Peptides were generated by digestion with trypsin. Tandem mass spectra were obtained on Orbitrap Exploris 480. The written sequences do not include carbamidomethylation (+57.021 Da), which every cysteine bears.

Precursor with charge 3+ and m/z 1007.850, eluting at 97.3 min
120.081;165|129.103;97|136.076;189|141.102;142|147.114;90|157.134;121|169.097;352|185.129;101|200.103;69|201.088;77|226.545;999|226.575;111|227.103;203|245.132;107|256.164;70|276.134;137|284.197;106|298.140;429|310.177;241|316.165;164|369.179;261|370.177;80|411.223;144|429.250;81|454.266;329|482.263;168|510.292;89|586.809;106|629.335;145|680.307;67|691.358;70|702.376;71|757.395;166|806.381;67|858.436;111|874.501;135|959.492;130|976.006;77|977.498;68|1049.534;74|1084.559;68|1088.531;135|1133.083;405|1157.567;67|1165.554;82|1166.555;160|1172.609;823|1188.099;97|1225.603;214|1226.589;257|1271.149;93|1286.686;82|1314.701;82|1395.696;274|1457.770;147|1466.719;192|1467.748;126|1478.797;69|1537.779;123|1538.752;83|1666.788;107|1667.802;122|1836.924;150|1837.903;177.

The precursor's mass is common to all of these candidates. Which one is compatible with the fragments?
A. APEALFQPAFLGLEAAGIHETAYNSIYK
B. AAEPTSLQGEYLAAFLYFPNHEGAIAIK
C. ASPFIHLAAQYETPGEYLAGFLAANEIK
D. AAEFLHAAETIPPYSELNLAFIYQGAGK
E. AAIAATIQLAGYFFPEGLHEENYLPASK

APEALFQPAFLGLEAAGIHETAYNSIYK, listed as A.

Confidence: high
Explained peaks:
m/z 147.114: y1
m/z 310.177: y2
m/z 510.292: y4
m/z 858.436: y7
m/z 959.492: y8
m/z 1088.531: y9
m/z 1225.603: y10
m/z 1395.696: y12
m/z 1466.719: y13
m/z 1537.779: y14
m/z 1666.788: y15
m/z 1836.924: y17
m/z 1084.559: y20++
m/z 1133.083: y21++
m/z 169.097: b2
m/z 298.140: b3
m/z 369.179: b4
m/z 482.263: b5
m/z 629.335: b6
m/z 757.395: b7
m/z 129.103: y1-H2O
m/z 1188.099: y22-H2O++
m/z 1467.748: b14-NH3
m/z 141.102: a2
m/z 454.266: a5
m/z 157.134: int. AL-CO
m/z 185.129: int. AL
m/z 200.103: int. AAG
m/z 201.088: int. EA
m/z 227.103: int. PE
m/z 276.134: int. FQ
m/z 284.197: int. LGL
m/z 316.165: int. PAF
m/z 411.223: int. PEAL
m/z 429.250: int. PAFL
m/z 120.081: imm(F)
m/z 136.076: imm(Y)
m/z 1667.802: y15 13C